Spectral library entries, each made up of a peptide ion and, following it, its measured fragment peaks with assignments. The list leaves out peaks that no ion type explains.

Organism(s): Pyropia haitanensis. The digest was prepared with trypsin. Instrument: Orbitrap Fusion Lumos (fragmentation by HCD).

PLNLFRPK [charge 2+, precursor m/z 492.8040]
120.0797 (7) <immonium F>
129.1019 (4) <y1-H2O>
147.1118 (3) <y1>
183.1481 (64) <a2>
211.1435 (22) <b2>
244.1624 (3) <y2>
325.1876 (17) <b3>
400.2621 (4) <y3>
484.2843 (4) <precursor-NH3++>
547.3363 (25) <y4>
660.4233 (20) <y5>
741.4463 (5) <b6>
757.4338 (15) <y6-NH3>
774.4635 (100) <y6>
870.5299 (8) <y7-NH3>
887.5438 (54) <y7>
Match confidence: 99%

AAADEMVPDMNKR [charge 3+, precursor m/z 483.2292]
143.0805 (16) <b2>
159.0759 (4) <int. AD-CO>
175.1187 (9) <y1>
187.0703 (7) <int. AD>
203.1201 (5) <int. MV-CO>
214.1197 (2) <b3>
231.1168 (4) <int. MV>
245.0767 (17) <int. DE>
261.0897 (5) <int. EM>
316.1145 (18) <int. ADE>
376.1186 (8) <int. DEM>
380.6940 (23) <y6++>
430.2299 (4) <y7++>
447.1578 (7) <int. ADEM>
548.2988 (14) <y4>
617.7865 (3) <y10++>
663.3245 (8) <y5>
760.3797 (100) <y6>
859.4459 (10) <y7>
990.5045 (5) <y8>
Match confidence: 99%

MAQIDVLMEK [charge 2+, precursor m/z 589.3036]
129.1021 (33) <y1-H2O>
130.0870 (24) <y1-NH3>
147.1113 (43) <y1>
175.0892 (51) <a2>
200.1015 (33) <int. AQ>
203.0841 (38) <b2>
331.1423 (34) <b3>
407.2011 (50) <y3>
520.2805 (54) <y4>
619.3463 (34) <y5>
734.3820 (100) <y6>
847.4557 (78) <y7>
958.4880 (42) <y8-NH3>
975.5193 (37) <y8>
1046.5604 (48) <y9>
Match confidence: 99%